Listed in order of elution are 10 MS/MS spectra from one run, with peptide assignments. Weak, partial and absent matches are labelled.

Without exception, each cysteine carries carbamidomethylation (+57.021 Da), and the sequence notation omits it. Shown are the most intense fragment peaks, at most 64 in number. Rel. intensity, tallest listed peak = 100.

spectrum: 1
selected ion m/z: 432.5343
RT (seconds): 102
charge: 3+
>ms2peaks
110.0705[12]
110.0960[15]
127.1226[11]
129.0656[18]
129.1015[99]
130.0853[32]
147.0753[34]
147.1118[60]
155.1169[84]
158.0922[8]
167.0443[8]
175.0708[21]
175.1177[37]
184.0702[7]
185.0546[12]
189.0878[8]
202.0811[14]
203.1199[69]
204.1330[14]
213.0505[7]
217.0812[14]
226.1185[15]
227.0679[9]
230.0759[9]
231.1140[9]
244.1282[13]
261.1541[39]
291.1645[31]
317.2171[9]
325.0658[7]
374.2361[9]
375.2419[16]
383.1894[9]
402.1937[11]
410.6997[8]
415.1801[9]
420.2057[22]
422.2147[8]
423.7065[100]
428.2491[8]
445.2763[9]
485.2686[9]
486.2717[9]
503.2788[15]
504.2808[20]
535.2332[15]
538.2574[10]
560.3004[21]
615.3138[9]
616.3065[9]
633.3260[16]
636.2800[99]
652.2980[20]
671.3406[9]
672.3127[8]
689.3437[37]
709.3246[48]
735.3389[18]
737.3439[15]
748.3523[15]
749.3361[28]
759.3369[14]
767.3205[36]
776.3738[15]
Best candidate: unidentified

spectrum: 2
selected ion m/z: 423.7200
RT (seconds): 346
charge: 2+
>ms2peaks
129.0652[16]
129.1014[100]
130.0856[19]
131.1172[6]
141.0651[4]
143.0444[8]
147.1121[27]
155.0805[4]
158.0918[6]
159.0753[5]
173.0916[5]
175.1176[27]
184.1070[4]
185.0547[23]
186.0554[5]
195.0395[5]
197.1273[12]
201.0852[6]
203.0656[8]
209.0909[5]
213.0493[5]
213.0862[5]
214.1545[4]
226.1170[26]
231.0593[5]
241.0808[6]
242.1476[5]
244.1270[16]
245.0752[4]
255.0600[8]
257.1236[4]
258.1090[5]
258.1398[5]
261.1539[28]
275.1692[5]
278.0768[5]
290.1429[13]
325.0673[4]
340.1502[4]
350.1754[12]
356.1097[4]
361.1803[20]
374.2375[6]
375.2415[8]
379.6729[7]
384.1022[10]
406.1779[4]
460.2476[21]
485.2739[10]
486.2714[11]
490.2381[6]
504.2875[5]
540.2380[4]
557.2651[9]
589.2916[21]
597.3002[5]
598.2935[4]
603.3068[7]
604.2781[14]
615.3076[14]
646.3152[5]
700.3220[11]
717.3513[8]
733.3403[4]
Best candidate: no reliable match

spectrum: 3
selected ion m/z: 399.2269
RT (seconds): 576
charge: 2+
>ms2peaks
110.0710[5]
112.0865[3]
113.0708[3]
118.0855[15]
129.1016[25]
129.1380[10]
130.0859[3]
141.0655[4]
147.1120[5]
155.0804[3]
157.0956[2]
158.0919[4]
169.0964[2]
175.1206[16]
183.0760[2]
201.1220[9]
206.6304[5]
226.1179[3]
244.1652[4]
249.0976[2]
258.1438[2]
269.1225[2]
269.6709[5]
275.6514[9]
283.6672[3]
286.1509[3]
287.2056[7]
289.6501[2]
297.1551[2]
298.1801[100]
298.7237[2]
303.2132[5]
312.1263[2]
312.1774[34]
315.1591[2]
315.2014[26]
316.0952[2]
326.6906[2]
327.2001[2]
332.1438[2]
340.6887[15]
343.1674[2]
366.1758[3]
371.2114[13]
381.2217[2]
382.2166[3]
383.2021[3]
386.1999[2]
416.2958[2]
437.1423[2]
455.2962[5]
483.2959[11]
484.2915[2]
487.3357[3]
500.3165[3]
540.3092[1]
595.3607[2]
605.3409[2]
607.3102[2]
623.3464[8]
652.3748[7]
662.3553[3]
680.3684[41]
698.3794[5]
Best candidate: unidentified

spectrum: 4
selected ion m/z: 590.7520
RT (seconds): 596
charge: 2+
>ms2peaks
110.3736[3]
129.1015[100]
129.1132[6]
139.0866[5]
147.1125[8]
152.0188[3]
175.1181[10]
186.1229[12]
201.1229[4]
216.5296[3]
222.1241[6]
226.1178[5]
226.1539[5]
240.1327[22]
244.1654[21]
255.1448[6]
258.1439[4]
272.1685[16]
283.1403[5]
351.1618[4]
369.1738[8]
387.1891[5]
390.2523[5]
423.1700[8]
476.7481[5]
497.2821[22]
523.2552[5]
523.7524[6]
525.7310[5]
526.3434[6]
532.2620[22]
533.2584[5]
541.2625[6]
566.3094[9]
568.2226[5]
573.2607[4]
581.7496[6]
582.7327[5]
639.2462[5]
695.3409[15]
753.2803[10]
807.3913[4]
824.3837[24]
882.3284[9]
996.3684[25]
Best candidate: none found

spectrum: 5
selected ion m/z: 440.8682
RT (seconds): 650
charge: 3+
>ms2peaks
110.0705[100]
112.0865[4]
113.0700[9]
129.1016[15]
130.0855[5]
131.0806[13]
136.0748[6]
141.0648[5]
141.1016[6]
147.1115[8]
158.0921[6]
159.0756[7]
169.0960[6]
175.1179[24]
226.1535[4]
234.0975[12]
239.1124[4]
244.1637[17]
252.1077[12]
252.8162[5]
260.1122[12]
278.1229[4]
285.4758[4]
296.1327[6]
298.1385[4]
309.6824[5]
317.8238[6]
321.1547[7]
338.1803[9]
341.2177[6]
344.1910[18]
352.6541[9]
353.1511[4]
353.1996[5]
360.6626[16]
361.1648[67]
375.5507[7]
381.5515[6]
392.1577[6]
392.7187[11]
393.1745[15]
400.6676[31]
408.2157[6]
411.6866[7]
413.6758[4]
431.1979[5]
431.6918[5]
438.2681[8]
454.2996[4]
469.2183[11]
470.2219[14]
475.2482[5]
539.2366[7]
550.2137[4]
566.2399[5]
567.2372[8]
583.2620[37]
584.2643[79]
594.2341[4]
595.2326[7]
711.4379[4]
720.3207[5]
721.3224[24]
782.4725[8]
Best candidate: no confident match

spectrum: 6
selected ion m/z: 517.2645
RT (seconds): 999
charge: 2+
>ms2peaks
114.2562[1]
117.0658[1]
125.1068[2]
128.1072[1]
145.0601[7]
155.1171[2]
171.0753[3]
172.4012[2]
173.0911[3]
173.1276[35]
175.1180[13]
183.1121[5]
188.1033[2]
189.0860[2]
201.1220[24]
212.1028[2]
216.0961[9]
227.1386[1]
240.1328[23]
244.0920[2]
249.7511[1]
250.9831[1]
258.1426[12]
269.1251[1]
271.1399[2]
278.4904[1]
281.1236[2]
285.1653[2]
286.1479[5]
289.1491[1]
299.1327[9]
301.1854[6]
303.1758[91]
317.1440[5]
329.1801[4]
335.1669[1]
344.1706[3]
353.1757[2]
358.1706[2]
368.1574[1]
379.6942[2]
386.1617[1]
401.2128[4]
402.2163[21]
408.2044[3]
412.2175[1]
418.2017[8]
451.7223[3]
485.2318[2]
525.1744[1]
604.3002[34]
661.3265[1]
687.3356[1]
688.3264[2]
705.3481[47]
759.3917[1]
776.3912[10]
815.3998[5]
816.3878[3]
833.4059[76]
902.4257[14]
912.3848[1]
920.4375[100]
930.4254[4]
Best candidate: no reliable match

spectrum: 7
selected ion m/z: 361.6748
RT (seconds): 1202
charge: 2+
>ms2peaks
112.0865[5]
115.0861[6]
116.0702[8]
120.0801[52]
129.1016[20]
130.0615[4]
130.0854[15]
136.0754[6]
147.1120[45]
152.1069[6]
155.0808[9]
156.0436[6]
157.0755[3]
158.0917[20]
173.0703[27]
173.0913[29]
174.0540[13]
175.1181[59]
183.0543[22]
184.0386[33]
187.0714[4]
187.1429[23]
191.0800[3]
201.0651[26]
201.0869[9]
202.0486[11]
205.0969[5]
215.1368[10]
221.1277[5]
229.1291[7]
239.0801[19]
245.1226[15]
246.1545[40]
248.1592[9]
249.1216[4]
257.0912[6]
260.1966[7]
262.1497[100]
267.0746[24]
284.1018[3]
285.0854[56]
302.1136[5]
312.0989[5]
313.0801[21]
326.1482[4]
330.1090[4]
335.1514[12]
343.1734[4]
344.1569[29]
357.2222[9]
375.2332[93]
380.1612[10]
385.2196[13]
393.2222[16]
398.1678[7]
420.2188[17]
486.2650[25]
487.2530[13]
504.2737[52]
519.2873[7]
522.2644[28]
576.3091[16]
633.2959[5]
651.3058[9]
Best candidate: none found

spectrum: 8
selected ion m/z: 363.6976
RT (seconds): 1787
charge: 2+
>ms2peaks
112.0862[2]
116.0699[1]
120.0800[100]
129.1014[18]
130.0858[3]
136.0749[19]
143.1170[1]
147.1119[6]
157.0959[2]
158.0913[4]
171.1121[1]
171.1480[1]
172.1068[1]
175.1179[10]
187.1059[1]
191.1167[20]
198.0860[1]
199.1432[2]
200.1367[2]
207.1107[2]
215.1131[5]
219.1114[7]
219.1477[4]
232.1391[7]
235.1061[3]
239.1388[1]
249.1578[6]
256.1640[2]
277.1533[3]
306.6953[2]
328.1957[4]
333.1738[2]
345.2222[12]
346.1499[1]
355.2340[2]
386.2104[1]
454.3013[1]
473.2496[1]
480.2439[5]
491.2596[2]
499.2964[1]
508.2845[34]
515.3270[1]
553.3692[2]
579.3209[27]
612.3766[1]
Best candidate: no peptide assigned

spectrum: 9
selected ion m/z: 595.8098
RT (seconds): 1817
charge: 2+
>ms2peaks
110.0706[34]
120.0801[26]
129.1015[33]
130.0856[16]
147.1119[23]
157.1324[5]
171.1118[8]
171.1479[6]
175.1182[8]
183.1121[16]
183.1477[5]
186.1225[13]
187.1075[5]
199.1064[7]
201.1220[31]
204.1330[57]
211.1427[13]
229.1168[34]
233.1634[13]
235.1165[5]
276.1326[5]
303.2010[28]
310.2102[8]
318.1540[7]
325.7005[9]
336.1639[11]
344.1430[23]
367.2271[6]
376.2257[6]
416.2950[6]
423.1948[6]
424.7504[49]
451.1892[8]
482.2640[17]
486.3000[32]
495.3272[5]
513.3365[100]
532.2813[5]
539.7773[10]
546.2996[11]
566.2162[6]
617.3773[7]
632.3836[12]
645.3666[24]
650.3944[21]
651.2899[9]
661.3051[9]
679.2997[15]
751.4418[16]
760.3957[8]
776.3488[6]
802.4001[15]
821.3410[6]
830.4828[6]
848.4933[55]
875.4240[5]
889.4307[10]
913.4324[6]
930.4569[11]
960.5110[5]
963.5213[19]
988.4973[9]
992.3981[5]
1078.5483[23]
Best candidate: LFQSNDPTLR
Probability: 0.65
Alternatives: none of these [0.35]
Peak assignments: y1+ 175.1182, y4+ 486.3000, y7+ 802.4001, y8+ 930.4569, y8-NH3+ 913.4324, a2+ 233.1634, immonium F 120.0801

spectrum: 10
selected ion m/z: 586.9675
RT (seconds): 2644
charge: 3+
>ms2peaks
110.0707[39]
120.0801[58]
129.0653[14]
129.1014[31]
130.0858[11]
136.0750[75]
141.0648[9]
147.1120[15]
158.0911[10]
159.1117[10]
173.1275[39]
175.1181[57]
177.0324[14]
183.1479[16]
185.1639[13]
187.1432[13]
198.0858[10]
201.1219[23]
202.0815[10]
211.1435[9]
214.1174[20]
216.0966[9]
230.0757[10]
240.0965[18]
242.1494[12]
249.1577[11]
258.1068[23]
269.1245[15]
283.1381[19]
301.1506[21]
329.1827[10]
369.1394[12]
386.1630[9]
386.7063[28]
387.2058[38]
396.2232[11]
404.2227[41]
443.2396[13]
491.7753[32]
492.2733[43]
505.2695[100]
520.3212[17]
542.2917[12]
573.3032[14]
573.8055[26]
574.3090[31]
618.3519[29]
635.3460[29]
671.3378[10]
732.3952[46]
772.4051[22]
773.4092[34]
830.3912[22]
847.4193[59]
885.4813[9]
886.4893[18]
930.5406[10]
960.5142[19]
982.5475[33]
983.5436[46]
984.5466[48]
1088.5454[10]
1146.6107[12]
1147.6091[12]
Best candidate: no peptide assigned

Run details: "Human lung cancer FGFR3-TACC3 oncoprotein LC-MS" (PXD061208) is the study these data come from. Sample from Homo sapiens. Enzyme used for proteolysis: trypsin. The measurements used Orbitrap Exploris 480 as the mass spectrometer and HCD for fragmentation.